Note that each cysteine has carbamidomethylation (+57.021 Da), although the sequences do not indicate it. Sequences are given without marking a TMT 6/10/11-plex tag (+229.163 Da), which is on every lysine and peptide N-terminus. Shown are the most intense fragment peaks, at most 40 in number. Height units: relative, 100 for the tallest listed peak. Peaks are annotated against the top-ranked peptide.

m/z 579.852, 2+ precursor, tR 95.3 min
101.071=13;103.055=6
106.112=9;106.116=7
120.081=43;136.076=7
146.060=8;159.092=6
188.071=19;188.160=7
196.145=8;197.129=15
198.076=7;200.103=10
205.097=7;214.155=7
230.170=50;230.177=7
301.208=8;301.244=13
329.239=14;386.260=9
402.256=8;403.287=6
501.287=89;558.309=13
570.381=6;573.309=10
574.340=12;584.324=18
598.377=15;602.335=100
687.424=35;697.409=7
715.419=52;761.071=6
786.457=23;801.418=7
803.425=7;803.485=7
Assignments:
immonium Q 101.071
AQ internal 200.103
intact tag 230.170
a1 301.244
b1 329.239
b2 386.260
b3 501.287
a4 574.340
b4-H2O 584.324
b4 602.335
a5 687.424
b5-H2O 697.409
b5 715.419
b6 786.457
ID: VGDTLAQLL
Match confidence: near certain, 98%
Mods: only the fixed ones | Elemental formula: C49[13C]4H92N11[15N]O16 | Theoretical neutral mass: 1157.6859 Da | Cleavages seen: 6 of 8 | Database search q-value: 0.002 | From protein: Apoptosis inhibitor 5 homolog (cass, Q9V431) | Position in protein: 100-108 | Observed mass: 1157.689 Da | Order not fixed by the main ion series: Q7-L9

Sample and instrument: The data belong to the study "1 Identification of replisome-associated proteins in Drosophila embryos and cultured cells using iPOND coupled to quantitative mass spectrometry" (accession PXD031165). The specimen is from Drosophila melanogaster. Digestion of the proteins employed trypsin. Fragmentation method: HCD.